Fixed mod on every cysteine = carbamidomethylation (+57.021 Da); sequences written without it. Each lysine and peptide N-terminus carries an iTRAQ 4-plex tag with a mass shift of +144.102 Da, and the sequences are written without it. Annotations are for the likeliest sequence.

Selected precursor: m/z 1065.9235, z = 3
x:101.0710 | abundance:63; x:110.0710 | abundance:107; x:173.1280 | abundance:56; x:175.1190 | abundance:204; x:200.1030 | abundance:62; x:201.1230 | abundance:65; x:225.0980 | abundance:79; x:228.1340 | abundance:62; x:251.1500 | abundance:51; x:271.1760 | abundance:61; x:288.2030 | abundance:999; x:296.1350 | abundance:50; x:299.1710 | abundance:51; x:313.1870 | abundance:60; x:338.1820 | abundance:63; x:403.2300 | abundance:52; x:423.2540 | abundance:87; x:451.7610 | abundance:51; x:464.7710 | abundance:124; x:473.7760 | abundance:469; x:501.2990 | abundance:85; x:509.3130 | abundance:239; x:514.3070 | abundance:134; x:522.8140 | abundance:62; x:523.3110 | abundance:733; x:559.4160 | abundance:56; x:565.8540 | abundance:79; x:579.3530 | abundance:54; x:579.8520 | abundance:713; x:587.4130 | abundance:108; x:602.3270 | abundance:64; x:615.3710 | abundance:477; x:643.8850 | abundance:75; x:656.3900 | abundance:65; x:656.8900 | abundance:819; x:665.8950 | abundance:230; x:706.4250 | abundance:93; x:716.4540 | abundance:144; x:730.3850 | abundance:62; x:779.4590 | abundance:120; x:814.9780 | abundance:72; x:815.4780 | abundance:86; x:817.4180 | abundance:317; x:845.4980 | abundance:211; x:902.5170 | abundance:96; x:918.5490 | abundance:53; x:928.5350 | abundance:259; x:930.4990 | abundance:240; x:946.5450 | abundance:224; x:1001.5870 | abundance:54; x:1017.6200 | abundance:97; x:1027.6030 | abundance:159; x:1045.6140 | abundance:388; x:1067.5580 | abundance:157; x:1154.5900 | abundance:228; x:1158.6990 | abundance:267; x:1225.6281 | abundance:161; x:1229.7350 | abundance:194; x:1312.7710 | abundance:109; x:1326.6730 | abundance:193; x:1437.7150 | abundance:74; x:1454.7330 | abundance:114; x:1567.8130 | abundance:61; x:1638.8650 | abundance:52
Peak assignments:
- y1 +R, 175.1190
- y2 +L, 288.2030
- y3 +D, 403.2300
- y5 +QA, 602.3270
- y6 +Q, 730.3850
- y7 +S, 817.4180
- y8 +L, 930.4990
- y9 +H, 1067.5580
- y10 +S, 1154.5900
- y11 +A, 1225.6281
- y12 +T, 1326.6730
- y13 +Q, 1454.7330
- y14 +L, 1567.8130
- y15 +A, 1638.8650
- b3 +LGK, 587.4130
- b4 +E, 716.4540
- b5 +E, 845.4980
- b5^2, 423.2540
- b6 +T, 946.5450
- b6^2, 473.7760
- b7 +V, 1045.6140
- b7^2, 523.3110
- b8 +L, 1158.6990
- b8^2, 579.8520
- b9 +A, 1229.7350
- b9^2, 615.3710
- b10^2 +T, 665.8950
- b12^2 +VQ, 779.4590
- b13^2 +A, 814.9780
- y2-17, 271.1760
- y13-17, 1437.7150
- b6-18, 928.5350
- b6-18^2, 464.7710
- b7-18, 1027.6030
- b7-18^2, 514.3070
- b10-18, 1312.7710
- b10-18^2, 656.8900
- b11-18^2, 706.4250
- a3, 559.4160
- a6, 918.5490
- a7, 1017.6200
- int(TV-28), 173.1280
- int(QA), 200.1030
- int(TV), 201.1230
- int(SH), 225.0980
- int(VQ), 228.1340
- int(HL), 251.1500
- int(ASH), 296.1350
- int(VQA), 299.1710
- int(QAL), 313.1870
- int(SHL), 338.1820
- imm Q, 101.0710
- imm H, 110.0710
- b13^2 isotope, 815.4780
Ranked matches:
1. LGKEETVLATVQALQTASHLSQQADLR, probability 99%
Calculated mass: 3194.7503 Da; Explained intensity: 92%; Cleavages seen: 22 of 26; Protein: Dolichyl-diphosphooligosaccharide--protein glycosyltransferase subunit 2 (Rpn2, Q9DBG6); Protein positions: 152-178; Order taken from the database: L1-K3, V11-Q12, Q23-A24

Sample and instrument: The sample was obtained from Mus musculus. The sample: material: sperm; itraq mix: Cmtm4 knockout and wild type. Protease for the digest: trypsin. Instrument: Q Exactive.